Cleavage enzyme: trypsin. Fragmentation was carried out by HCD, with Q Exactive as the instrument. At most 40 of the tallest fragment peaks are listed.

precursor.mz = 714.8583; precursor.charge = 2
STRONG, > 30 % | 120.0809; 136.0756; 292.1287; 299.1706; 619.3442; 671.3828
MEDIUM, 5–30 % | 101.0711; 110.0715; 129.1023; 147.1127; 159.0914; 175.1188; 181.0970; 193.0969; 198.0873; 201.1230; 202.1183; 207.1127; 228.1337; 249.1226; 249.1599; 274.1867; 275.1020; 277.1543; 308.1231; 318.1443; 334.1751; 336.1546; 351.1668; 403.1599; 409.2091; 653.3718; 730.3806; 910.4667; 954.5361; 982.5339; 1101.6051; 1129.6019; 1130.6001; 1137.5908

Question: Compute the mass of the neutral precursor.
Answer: With 1.00728 as the proton mass, (m/z − 1.00728) × 2 = 1427.702 Da.

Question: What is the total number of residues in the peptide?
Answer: A total of 11 residues.

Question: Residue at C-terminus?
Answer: Lysine, i.e. K.

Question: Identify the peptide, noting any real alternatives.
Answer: YQVQYQPLFDK (confidence 99%)

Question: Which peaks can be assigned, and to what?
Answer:
101.0711,Imm-Q
120.0809,Imm-F
129.1023,y1-H2O
136.0756,Imm-Y
147.1127,y1
275.1020,b2-NH3
292.1287,b2
409.2091,y3
619.3442,y5
730.3806,y6-NH3
910.4667,y7
1137.5908,y9

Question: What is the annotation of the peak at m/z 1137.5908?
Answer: m/z 1137.5908 is due to y9, that is, the last 9 residues (VQYQPLFDK), charge 1+.

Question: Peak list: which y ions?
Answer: y1, y3, y5, y7 and y9.

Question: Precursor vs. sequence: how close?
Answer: Calc. m/z 714.8615, error -4.5 ppm.